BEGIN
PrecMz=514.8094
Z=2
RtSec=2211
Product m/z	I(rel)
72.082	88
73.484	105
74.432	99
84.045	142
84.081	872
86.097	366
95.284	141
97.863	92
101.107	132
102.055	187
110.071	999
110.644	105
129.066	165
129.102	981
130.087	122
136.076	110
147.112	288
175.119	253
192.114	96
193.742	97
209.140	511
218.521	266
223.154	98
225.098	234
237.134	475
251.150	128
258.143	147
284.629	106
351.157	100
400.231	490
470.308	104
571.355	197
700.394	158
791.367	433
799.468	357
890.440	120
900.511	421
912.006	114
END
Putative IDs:
- KTVETPVVR, high
Bonds covered: 6 of 8 | Order not fixed by the main ion series: P6-V8
Peak identities: y1 = 175.12, y4 = 470.31, y5 = 571.36, y6 = 700.39, y7 = 799.47, y7++ = 400.23, y8 = 900.51, a1 = 101.11, immonium V = 72.08, immonium E-H2O = 84.05, immonium K-NH3 = 84.08, immonium E = 102.06

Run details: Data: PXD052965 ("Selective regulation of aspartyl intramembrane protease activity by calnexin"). The sample originates from Mus musculus. The study characterises the in vivo interactome of the testis-specific intramembrane protease SPPL2c. SPPL2c complexes were immunoprecipitated with anti-SPPL2c beads from testis lysates of wild type and SPPL2c-deficient mice and analysed by label-free LC-MS/MS to find co-purified partners. Proteolytic enzyme: trypsin. Spectrometer: Q Exactive HF.